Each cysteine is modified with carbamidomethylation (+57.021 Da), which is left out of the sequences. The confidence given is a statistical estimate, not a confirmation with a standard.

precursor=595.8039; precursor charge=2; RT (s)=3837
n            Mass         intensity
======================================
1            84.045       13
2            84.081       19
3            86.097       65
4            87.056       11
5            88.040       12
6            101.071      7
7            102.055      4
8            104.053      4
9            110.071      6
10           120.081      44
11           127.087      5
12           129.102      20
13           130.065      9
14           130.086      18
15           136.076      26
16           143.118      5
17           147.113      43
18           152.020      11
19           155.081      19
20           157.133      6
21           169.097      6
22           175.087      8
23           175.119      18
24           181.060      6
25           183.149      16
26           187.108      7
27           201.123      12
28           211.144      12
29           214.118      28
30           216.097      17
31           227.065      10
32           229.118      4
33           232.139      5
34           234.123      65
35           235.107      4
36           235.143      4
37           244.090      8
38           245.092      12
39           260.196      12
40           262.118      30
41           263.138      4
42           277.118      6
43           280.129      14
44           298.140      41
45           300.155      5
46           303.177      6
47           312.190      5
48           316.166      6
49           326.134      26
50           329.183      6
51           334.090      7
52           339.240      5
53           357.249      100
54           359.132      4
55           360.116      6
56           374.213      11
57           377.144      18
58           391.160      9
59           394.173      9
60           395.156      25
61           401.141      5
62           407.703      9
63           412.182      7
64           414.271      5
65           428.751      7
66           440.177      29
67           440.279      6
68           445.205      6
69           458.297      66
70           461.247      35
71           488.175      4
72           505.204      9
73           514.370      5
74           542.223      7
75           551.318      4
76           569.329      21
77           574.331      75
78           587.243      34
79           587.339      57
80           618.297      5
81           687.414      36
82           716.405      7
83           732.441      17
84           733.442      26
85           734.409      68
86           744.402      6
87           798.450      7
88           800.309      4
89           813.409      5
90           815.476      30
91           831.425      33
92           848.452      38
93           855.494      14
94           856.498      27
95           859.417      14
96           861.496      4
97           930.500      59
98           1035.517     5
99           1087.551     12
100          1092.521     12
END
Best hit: QDVNFETPLK
Match confidence: near certain, 99%
Other possibilities: none
Modifications: none | Calculated mass: 1189.5979 Da | Intensity explained: 57% | Backbone bonds with an ion: 8 of 9 | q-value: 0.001 | Source protein: TPR domain protein (PBR_1107, D8E017) | Position in protein: 16-25 | Precursor neutral mass: 1189.593 Da | Specificity: one end was not made by the enzyme
Peak assignments:
84.045  imm. E-18
84.081  imm. K-17
86.097  imm. L/I
87.056  imm. N
88.040  imm. D
101.071  a1
102.055  imm. E
120.081  imm. F
129.102  y1-18
130.086  y1-17
147.113  y1
183.149  int. PL-28
211.144  int. PL
214.118  int. VN
216.097  a2
227.065  b2-17
234.123  int. NF-28
244.090  b2
260.196  y2
262.118  int. NF
277.118  int. FE
312.190  int. TPL
326.134  b3-17
339.240  y3-18
357.249  y3
391.160  int. NFE
440.177  b4-17
458.297  y4
569.329  y5-18
587.243  b5-17
587.339  y5
734.409  y6
831.425  y7-17
848.452  y7
930.500  y8-17

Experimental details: Derived from Segatella baroniae B14. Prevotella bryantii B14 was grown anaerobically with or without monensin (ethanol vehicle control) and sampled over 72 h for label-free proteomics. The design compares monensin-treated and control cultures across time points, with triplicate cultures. The protein sample was treated with trypsin for digestion. The spectra come from Q Exactive HF, and fragmentation was by HCD.